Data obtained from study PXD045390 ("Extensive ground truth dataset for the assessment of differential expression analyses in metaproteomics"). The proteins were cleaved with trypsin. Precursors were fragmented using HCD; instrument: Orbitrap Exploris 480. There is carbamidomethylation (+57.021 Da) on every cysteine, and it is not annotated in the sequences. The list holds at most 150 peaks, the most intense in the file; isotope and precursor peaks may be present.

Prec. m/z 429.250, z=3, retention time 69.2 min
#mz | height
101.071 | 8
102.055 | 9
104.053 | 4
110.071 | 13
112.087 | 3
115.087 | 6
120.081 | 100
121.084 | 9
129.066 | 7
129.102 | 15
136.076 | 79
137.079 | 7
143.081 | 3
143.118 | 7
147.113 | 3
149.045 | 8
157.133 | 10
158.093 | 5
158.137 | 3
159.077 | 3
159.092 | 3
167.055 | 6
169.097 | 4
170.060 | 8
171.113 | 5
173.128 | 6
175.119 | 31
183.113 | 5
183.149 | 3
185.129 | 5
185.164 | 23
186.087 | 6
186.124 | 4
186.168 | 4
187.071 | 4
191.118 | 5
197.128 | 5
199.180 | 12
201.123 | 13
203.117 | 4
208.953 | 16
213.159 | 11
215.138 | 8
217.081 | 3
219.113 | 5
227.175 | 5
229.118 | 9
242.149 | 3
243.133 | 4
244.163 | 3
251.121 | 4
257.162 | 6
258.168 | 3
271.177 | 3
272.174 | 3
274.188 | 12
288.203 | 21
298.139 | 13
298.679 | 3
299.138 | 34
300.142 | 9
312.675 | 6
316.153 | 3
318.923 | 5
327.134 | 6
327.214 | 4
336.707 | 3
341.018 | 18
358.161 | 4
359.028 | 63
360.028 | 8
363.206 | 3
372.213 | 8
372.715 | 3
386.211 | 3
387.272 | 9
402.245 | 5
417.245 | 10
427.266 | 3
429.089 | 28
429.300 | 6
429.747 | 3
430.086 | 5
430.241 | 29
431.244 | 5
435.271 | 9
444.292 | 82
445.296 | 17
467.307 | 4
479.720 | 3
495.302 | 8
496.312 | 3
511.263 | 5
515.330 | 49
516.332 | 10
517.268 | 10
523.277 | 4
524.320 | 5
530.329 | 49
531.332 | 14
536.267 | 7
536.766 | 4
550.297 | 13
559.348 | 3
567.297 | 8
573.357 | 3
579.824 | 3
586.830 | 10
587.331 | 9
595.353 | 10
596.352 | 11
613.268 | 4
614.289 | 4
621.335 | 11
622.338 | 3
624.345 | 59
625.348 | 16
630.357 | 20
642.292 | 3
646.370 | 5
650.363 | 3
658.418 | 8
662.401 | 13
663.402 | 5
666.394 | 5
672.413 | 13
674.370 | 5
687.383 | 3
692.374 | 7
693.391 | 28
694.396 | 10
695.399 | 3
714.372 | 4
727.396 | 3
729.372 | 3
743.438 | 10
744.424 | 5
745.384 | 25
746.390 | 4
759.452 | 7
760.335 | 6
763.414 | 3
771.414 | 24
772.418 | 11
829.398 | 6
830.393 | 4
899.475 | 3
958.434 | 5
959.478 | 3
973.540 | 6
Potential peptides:
  LGRPAEFAGLVR - 99%
Modifications: none
Calculated monoisotopic mass: 1284.7303 Da
Intensity explained: 35%
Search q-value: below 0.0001
Ions assigned: imm E (102.055), imm R-17 (112.087), imm F (120.081), imm F+i (121.084), a2 (143.118), y1-17 (158.093), b2 (171.113), y1 (175.119), internal-AGL (242.149), y2-17 (257.162), y2-17+i (258.168), y2 (274.188), internal-PAE (298.139), b6^2 (312.675), b3 (327.214), b7^2 (386.211), y3 (387.272), y4-17 (427.266), y4 (444.292), y4+i (445.296), a5 (467.307), b5 (495.302), y5 (515.330), y5+i (516.332), y11^2 (586.830), y11^2+i (587.331), a6 (596.352), b6 (624.345), b6+i (625.348), y6 (662.401), y6+i (663.402), b7 (771.414), b7+i (772.418), b9 (899.475)
Probably co-isolated: AGGKPLAAADFLR, 3+, precursor 429.58. Ions: b2 (129.066), b3 (186.087), y2 (288.203), y3 (435.271), b6 (524.320), y4 (550.297), b7 (595.353), y5 (621.335), b8 (666.394), y6 (692.374), y7 (763.414), y9 (973.540)